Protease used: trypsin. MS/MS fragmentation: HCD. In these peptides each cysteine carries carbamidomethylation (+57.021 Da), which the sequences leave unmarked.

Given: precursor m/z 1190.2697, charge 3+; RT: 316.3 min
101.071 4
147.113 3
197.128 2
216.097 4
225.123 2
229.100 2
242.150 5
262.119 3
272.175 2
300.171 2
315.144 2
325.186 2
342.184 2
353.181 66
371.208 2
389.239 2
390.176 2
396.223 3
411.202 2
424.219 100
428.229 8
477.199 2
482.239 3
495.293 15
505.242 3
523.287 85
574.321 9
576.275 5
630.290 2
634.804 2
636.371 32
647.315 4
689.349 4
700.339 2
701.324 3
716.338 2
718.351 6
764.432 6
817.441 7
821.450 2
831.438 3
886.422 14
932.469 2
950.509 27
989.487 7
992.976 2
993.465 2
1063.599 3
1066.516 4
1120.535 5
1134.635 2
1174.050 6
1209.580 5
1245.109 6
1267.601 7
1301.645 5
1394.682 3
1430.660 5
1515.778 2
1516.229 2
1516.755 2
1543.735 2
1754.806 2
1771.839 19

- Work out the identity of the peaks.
  y1 at 147.113, y3 at 389.239, y5 at 574.321, y6 at 689.349, y7 at 817.441, y8 at 932.469, y9 at 989.487, y10 at 1120.535, y11 at 1267.601, y12 at 1430.660, y13 at 1543.735, y15 at 1771.839, y15++ at 886.422, y17++ at 992.976, y18++ at 1066.516, y20++ at 1174.050, y21++ at 1209.580, y22++ at 1245.109, y23++ at 1301.645, y24++ at 1394.682, b2 at 242.150, y15-NH3 at 1754.806, b2-NH3 at 225.123, b3-NH3 at 353.181, b4-NH3 at 424.219, b5-NH3 at 523.287, b6-NH3 at 636.371, b7-NH3 at 764.432, b8-NH3 at 950.509, b9-NH3 at 1063.599, b10-NH3 at 1134.635, a1 at 101.071, int VP at 197.128, int SQ at 216.097, int PM at 229.100, int FN at 262.119, int WI-CO at 272.175, int WI at 300.171, int QW at 315.144, int PML at 342.184, int WIA at 371.208, int QFN at 390.176, int LQW at 428.229

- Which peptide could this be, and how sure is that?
  QLQAVLQWIAASQFNVPMLYFMGDKDGQLEK
Certainty: 99%

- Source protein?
  A-kinase anchor protein 4 (AKAP4, Q5JQC9), residues 773 to 803.